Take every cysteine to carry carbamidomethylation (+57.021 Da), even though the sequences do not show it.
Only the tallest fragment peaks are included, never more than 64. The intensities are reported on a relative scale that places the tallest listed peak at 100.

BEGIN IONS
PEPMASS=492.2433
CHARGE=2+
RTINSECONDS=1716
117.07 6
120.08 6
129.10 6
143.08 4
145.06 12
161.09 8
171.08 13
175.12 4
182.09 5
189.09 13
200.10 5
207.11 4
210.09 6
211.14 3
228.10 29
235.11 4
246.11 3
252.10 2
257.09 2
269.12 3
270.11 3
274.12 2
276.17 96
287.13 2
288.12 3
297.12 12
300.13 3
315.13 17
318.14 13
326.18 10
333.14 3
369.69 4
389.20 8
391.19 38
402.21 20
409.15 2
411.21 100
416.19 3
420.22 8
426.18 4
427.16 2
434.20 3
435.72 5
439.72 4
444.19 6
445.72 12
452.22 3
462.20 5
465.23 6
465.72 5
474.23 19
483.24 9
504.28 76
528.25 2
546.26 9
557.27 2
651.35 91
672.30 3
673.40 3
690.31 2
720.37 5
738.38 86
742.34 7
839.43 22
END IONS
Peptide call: GSTSFLDTR [almost certain]
Mods: none
Calculated mass: 982.4720 Da
Precursor mass error: +0.1 ppm
Order not fixed by the main ion series: G1-S2
Fragment matches:
117.07	a2
120.08	immonium F
145.06	b2
161.09	int ST-CO
171.08	int ST-H2O
175.12	y1
189.09	int ST
207.11	int SF-CO
228.10	b3-H2O
235.11	int SF
246.11	b3
276.17	y2
315.13	b4-H2O
326.18	y5^2
333.14	b4
369.69	y6^2
391.19	y3
411.21	y7-H2O^2
420.22	y7^2
462.20	b5-H2O
483.24	p-H2O^2
504.28	y4
651.35	y5
690.31	b7-H2O
720.37	y6-H2O
738.38	y6
839.43	y7

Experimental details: The peptide ions were fragmented by HCD. The sample consists of synthetic peptides.